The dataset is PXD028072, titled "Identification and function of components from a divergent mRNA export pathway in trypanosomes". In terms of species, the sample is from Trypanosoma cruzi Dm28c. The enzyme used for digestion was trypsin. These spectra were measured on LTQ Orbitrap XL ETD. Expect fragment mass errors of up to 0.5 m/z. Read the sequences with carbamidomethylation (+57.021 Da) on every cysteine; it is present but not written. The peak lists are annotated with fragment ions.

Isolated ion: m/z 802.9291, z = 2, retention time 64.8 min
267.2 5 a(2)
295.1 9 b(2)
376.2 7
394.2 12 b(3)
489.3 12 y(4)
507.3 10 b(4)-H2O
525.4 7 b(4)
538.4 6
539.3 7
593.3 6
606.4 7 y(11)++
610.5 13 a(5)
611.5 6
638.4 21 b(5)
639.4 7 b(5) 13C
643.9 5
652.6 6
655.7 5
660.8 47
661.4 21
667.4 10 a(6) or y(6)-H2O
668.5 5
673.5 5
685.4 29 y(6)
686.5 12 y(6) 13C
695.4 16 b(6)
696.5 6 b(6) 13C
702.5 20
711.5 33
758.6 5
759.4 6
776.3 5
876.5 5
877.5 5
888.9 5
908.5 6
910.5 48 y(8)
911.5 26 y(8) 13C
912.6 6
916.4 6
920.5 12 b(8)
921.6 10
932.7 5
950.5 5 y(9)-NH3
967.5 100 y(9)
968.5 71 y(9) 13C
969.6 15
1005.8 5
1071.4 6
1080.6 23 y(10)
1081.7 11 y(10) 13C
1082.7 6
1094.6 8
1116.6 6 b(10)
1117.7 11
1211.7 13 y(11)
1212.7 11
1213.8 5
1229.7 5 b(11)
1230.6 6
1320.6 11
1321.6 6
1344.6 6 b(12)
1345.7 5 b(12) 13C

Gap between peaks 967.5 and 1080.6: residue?
The residue matching the gap of 113.1 is leucine or isoleucine (L/I), residue mass 113.1.

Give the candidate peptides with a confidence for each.
FFVMLGPQPVLDNK - 0.99

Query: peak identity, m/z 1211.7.
The peak at m/z 1211.7 comes from y(11), that is, the last 11 residues (MLGPQPVLDNK), charge 1+.

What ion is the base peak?
m/z 967.5 is y(9): the last 9 residues (GPQPVLDNK), charge 1+.

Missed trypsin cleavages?
Missed cleavages: none.